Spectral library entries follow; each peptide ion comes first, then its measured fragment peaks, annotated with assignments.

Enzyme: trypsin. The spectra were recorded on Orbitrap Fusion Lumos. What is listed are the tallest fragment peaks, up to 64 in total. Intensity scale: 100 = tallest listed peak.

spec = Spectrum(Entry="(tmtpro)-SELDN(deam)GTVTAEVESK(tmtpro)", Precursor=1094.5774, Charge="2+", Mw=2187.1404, data={226.825: 37.2, 230.170: 23.0, 232.177: 6.9, 233.179: 9.5, 305.214: (22.4, "tag ion"), 364.250: (4.5, "a1"), 388.287: 8.6, 392.246: (28.2, "b1"), 401.202: (4.0, "internal VTAE"), 451.320: (44.5, "y1"), 493.294: (7.0, "a2"), 521.288: (45.0, "b2"), 537.346: 4.5, 538.351: (76.9, "y2"), 552.279: 6.1, 606.379: (7.9, "a3"), 611.806: 5.0, 634.372: (28.3, "b3"), 638.322: 4.5, 649.381: (7.8, "y3-H2O"), 667.394: (65.9, "y3"), 749.399: (68.1, "b4"), 766.463: (50.3, "y4"), 863.420: 4.6, 864.426: (100.0, "b5"), 877.492: (6.8, "y5-H2O"), 895.504: (35.5, "y5"), 921.446: (18.4, "b6"), 966.541: (36.4, "y6"), 978.478: 9.4, 994.499: (5.8, "a7"), 1004.483: (16.8, "b7-H2O"), 1022.494: (43.2, "b7"), 1067.589: (61.4, "y7"), 1076.563: 8.9, 1085.571: (58.8, "precursor-H2O(2+)"), 1103.553: (18.2, "b8-H2O"), 1121.562: (42.6, "b8"), 1163.585: 4.6, 1166.661: (19.9, "y8"), 1178.595: 7.3, 1204.601: (13.8, "b9-H2O"), 1222.610: (24.8, "b9"), 1267.712: (7.9, "y9"), 1275.634: (13.8, "b10-H2O"), 1293.648: (22.5, "b10"), 1306.715: (4.6, "y10-H2O"), 1324.727: (59.0, "y10"), 1394.693: (4.8, "a11"), 1404.684: (4.4, "b11-H2O"), 1421.724: 5.0, 1422.691: (55.0, "b11"), 1439.752: (30.4, "y11"), 1521.760: (26.6, "b12"), 1554.778: (14.2, "y12"), 1650.802: (27.1, "b13"), 1667.857: (9.1, "y13"), 1737.839: (10.0, "b14"), 1796.887: 6.1, 1883.925: 8.2, 1958.986: 9.7, 2011.011: 8.5, 2014.014: 8.6, 2027.010: 32.8})
Confidence in the match: very strong, 99%

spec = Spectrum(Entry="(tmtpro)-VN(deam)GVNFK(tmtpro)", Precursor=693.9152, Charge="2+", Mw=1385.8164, data={226.821: 100.0, 230.170: 20.3, 232.176: 6.8, 236.970: 4.7, 250.699: 4.5, 265.372: 4.4, 273.788: 4.8, 305.214: (19.0, "tag ion"), 364.228: 4.5, 376.287: (13.1, "a1"), 388.287: 6.7, 404.283: (26.6, "b1"), 451.318: (33.5, "y1"), 477.019: 4.9, 508.339: 4.8, 512.303: 6.0, 519.308: (38.7, "b2"), 548.374: 5.3, 576.329: (6.5, "b3"), 597.362: 9.0, 598.388: (8.5, "y2"), 637.381: 6.2, 647.397: 6.3, 675.401: (7.6, "b4"), 678.895: 7.2, 712.430: (13.9, "y3"), 745.246: 5.7, 745.323: 8.2, 794.932: 5.9, 795.442: 9.8, 804.440: 5.7, 868.518: (43.7, "y5"), 936.505: (6.8, "b6"), 954.528: 6.0, 960.028: 5.8, 961.008: 5.0, 963.033: 5.9, 963.536: 8.1, 983.546: (31.7, "y6"), 1082.612: 5.1, 1155.977: 6.4, 1157.662: 11.2, 1225.693: 17.8, 1227.685: 17.2, 1228.695: 18.2, 1229.697: 18.5, 1231.703: 13.7})
Confidence in the match: very strong, 99%

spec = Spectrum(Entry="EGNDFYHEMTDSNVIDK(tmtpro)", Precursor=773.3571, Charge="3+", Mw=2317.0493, data={202.082: (4.0, "internal SN"), 217.081: (4.5, "internal TD"), 226.815: 10.2, 226.831: 6.2, 230.170: 5.4, 267.108: (3.8, "internal HE"), 283.103: (7.0, "b3-H2O"), 305.214: (6.0, "tag ion"), 352.124: 2.9, 388.288: 4.6, 398.128: (13.2, "b4-H2O"), 416.140: (3.0, "b4"), 430.172: (3.8, "internal YHE"), 451.319: (50.5, "y1"), 454.784: 2.6, 455.285: 5.0, 504.818: 2.5, 517.205: 2.7, 545.198: (3.0, "b5-H2O"), 548.378: 6.9, 553.853: 3.7, 554.353: 5.9, 565.345: 3.7, 566.346: (100.0, "y2"), 577.235: (2.6, "internal FYHE"), 610.892: 5.0, 614.222: 4.5, 670.251: (3.1, "b11(2+)"), 678.426: 2.7, 679.430: (65.4, "y3"), 705.259: 2.5, 741.408: 7.0, 777.287: 3.9, 778.499: (6.1, "y4"), 811.815: 2.5, 815.300: 4.1, 835.334: (2.7, "a7"), 845.320: (3.6, "b7-H2O"), 846.316: 3.9, 863.328: (5.8, "b7"), 924.352: 3.5, 974.359: (12.7, "b8-H2O"), 987.480: 4.1, 992.370: (8.5, "b8"), 1081.611: 3.2, 1083.117: 2.9, 1100.566: 5.8, 1105.403: (7.2, "b9-H2O"), 1123.412: (6.8, "b9"), 1206.448: (4.2, "b10-H2O"), 1213.649: 2.5, 1224.462: (3.7, "b10"), 1321.481: (3.4, "b11-H2O"), 1322.478: (4.5, "b11-H2O 13C"), 1339.487: (4.2, "b11"), 1340.493: (4.6, "b11 13C"), 1384.759: 2.5, 1408.512: (3.3, "b12-H2O"), 1409.511: (3.6, "b12-H2O 13C"), 1426.522: (2.9, "b12"), 1522.553: (3.2, "b13-H2O"), 1523.552: (5.4, "b13-H2O 13C"), 1540.554: (4.9, "b13"), 1541.558: (5.6, "b13 13C")})
Confidence in the match: very strong, 99%